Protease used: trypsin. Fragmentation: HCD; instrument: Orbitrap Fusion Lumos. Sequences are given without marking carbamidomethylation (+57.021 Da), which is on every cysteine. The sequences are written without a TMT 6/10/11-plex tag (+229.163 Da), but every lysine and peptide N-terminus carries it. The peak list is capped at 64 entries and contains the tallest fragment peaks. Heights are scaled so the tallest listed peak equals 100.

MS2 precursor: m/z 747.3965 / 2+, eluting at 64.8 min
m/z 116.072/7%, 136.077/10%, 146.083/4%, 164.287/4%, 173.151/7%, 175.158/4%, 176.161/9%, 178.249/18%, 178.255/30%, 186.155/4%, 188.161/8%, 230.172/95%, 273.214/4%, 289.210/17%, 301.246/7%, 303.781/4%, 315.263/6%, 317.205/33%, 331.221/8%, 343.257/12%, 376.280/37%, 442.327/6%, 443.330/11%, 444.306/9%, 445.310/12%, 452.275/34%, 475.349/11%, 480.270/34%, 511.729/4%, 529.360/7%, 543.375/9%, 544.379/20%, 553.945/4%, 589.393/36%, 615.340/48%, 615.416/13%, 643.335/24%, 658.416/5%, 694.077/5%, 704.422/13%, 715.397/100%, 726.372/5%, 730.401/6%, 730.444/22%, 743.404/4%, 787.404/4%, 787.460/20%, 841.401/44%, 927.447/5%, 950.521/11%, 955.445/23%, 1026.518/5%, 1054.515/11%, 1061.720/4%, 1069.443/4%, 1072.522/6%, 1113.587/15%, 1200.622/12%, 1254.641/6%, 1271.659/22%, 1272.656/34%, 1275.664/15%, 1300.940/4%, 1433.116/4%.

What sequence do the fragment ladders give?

A precursor at m/z 747.3965 with charge 2+ means a neutral mass of 1492.778 Da.

y ladder, read from the C-terminal end, beginning with water plus a proton (19.018):
y1 376.280: +357.262 = K(+229.16)
y2 475.349: +99.069 = V
y3 589.393: +114.044 = N
y4 704.422: +115.029 = D
End of the y ladder to MH+: 789.36 = residues not identified by this step

The b series is read from the N-terminus and starts from a proton (1.007):
b1 317.205: +316.198 = S with the terminal +229.16
b2 480.270: +163.065 = Y
b3 643.335: +163.065 = Y

Between the cleavages of b 643.335 and y 704.422, by the precursor mass: 147.04 = M(+15.99)

The assignment is SYYM[+15.9949]DNVK, and calculation gives its mass as 1492.764 Da.

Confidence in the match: firm
Peaks accounted for: 376.280 y1, 475.349 y2, 589.393 y3, 704.422 y4, 317.205 b1, 480.270 b2, 643.335 b3, 787.460 y5-CH4SO, 950.521 y6-CH4SO, 1113.587 y7-CH4SO, 726.372 b4-CH4SO, 841.401 b5-CH4SO, 955.445 b6-CH4SO, 1054.515 b7-CH4SO, 289.210 a1, 452.275 a2, 615.340 a3, 715.397 prec-CH4SO 2+, 136.077 immonium Y, 230.172 tag ion